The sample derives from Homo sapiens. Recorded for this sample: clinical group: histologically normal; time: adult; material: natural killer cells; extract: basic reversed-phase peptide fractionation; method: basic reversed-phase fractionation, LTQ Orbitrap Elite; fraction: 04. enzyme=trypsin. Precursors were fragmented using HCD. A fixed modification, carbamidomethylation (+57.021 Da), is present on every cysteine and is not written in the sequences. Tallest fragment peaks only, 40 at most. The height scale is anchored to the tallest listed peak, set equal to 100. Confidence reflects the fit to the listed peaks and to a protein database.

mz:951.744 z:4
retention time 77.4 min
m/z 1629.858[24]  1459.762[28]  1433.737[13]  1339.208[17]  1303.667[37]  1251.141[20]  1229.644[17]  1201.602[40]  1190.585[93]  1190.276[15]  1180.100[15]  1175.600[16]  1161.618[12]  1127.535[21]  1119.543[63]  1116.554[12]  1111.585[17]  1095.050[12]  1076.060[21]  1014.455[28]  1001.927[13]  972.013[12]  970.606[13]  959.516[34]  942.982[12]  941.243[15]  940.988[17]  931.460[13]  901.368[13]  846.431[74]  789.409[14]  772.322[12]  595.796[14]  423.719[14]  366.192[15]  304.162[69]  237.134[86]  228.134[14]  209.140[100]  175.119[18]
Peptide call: HVFGESDELIGQK[+43.0058]VAHALAEGLGVIACIGEKLDER
Match confidence: secure
Also possible: none found
Modified residues: carbamylation on K13
Molecular formula: C165H267N47O54S
Share of listed intensity explained: 84%
Bonds covered: 20 of 34
Protein's organism: Homo sapiens
Peak annotations:
175.119	y_1
209.140	a_2
228.134	internal GLG
237.134	b_2
304.162	y_2
366.192	b_3-H2O
423.719	y_7^2
595.796	y_10^2
772.322	b_7
789.409	y_6
846.431	y_7
901.368	b_8
931.460	b_17^2
959.516	y_8
972.013	y_18^2
1014.455	b_9
1076.060	y_20^2
1111.585	y_21^2
1116.554	b_21^2
1119.543	y_9
1127.535	b_10
1190.585	y_10
1201.602	b_23^2
1251.141	b_24^2
1303.667	y_11
1339.208	y_25^2
1459.762	y_13
1629.858	y_15